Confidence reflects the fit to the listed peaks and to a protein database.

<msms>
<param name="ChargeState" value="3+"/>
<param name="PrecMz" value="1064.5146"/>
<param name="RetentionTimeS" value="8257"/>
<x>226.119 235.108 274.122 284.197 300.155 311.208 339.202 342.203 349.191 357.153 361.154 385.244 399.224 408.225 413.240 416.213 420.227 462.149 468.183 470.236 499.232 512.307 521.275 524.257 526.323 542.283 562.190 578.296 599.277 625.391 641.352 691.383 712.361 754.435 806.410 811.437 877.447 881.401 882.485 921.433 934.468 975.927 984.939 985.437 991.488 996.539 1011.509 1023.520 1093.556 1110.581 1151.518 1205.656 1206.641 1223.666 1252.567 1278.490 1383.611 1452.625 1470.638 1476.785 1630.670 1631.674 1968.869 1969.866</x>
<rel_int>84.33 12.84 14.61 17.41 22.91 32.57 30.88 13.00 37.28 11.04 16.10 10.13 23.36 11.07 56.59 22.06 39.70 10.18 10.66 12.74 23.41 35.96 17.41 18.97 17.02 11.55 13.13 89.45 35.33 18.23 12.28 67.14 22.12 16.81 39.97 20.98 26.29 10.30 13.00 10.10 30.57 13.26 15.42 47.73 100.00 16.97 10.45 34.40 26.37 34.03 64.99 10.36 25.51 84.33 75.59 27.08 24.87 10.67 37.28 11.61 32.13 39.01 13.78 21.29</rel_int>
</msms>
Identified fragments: 349.191 (y3 +MAK); 420.227 (y4 +A); 521.275 (y5 +T); 578.296 (y6 +G); 691.383 (y7 +I); 806.410 (y8 +D); 877.447 (y9 +A); 934.468 (y10 +G); 991.488 (y11 +G); 1151.518 (y12 +C[Carbamidomethyl]); 1252.567 (y13 +T); 1383.611 (y14 +M); 1470.638 (y15 +S); 1630.670 (y16 +C[Carbamidomethyl]); 1968.869 (y20); 984.939 (y20(2+)); 284.197 (b3 +IVA); 413.240 (b4 +E); 512.307 (b5 +V); 625.391 (b6 +L); 754.435 (b7 +E); 882.485 (b8 +Q); 996.539 (b9 +N); 1110.581 (b10 +N); 1223.666 (b11 +L); 1452.625 (y15-H2O); 975.927 (y20-H2O(2+)); 1093.556 (b10-NH3); 1205.656 (b11-H2O); 1206.641 (b11-NH3); 385.244 (a4); 226.119 (internal PGA); 274.122 (internal IC[Carbamidomethyl]); 300.155 (internal VAE); 339.202 (internal LPGA); 342.203 (internal EVL); 357.153 (internal QNN); 361.154 (internal IC[Carbamidomethyl]S); 399.224 (internal VAEV); 470.236 (internal QNNL); 499.232 (internal PGAIC[Carbamidomethyl]); 1631.674 (y16 M+1); 1969.866 (y20 M+1)
Best candidate: IVAEVLEQNNLPGAIC[Carbamidomethyl]SMTC[Carbamidomethyl]GGADIGTAMAK
How sure: confident, 99%
Formula: C132H223N37O46S4
Theoretical neutral mass: 3190.5131 Da
Error: +2.8 ppm
Backbone bonds with an ion: 23 of 30
Source protein: Alpha-aminoadipic semialdehyde dehydrogenase (aldh7a1, A0A8P4GDB5)
Residues: 236-266
Species: Dicentrarchus labrax
Neutral mass: 3190.522 Da

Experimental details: Organism of origin: Dicentrarchus labrax. Sample conditions: material: liver; time: 85 days of feeding. Proteolytic enzyme: trypsin. Note that the instrument was Q Exactive.